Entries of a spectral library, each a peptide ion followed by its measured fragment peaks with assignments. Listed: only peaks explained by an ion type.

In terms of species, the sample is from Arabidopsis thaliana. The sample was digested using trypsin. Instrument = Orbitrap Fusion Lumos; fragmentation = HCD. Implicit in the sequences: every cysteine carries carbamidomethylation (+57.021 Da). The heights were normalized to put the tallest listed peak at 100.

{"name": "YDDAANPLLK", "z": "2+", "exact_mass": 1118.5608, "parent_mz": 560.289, "msms": [[136.075, 100, "imm Y"], [841.478, 36, "y8"], [956.502, 31, "y9"], [251.102, 30, "a2"], [470.333, 25, "y4"], [129.102, 22, "y1-H2O"], [279.097, 21, "b2"], [147.112, 18, "y1"], [655.414, 17, "y6"], [394.124, 16, "b3"], [726.450, 14, "y7"], [584.375, 9, "y5"], [260.196, 8, "y2"], [130.086, 8, "y1-NH3"]]}
Estimated confidence: high, 99%